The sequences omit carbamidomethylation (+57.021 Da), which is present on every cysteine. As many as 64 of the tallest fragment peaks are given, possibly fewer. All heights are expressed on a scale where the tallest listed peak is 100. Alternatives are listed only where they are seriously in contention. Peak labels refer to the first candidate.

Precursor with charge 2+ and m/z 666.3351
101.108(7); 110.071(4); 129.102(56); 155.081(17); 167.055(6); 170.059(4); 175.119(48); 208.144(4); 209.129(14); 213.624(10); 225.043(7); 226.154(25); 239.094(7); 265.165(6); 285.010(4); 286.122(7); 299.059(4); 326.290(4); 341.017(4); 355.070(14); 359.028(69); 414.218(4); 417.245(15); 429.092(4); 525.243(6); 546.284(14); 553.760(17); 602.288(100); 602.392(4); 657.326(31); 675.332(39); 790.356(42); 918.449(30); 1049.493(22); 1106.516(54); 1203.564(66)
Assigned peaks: y10++ (602.29); y10 (1203.56); y9 (1106.52); y1 (175.12); y6 (790.36); y5 (675.33); y7 (918.45); b2 (226.15); y8 (1049.49); y9++ (553.76); int. PG (155.08); y3 (417.25); y4 (546.28); b2-NH3 (209.13); int. PGM (286.12); a1 (101.11); b3-H2O (265.17); y8++ (525.24); b2-H2O (208.14); b4 (414.22)
Candidates:
#1 KPGMKDEELER (confidence 99%)
Mods: none; Formula: C55H94N16O20S; Theoretical neutral mass: 1330.6551 Da; Error: +0.4 ppm; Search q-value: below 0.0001; Source protein: Transglutaminase-like domain-containing protein (DPMN_165243, A0A9D4EVQ6); Protein's organism: Dreissena polymorpha

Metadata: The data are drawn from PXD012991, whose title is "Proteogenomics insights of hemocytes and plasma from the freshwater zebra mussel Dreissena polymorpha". Sample source (organism): Dreissena polymorpha. Cleavage enzyme: trypsin. Note that the instrument was Q Exactive.